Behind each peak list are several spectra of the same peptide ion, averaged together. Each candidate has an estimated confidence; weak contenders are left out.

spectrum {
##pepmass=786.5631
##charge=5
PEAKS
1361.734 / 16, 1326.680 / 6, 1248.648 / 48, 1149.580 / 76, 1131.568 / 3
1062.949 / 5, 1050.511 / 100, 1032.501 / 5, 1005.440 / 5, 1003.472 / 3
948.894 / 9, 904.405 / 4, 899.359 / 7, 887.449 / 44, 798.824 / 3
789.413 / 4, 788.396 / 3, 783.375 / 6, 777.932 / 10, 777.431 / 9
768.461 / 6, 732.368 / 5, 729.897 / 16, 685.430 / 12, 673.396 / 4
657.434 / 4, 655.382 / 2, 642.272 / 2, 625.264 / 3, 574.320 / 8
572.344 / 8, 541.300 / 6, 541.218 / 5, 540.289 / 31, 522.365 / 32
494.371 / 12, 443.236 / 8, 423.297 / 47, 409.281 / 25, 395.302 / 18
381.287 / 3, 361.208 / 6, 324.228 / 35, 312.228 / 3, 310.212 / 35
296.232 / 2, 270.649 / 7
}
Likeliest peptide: TREGNDFYHEMTDSNVIDKVSLVYGQM[+15.9949]NEPPGNR
Reliability: 0.90
PTMs: oxidation on M27
Molecular formula: C166H254N48O59S2
Bond coverage: 9 of 33
Identified fragments: 540.289 [y5+], 948.894 [b16++], 443.236 [y4+], 899.359 [b15++], 270.649 [y5++], 541.300 [y5+ isotope], 783.375 [y7+], 1005.440 [b17++], 1062.949 [b18++], 625.264 [b10++], 798.824 [b13++]

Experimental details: Taxon: Escherichia coli. Frag. method: HCD.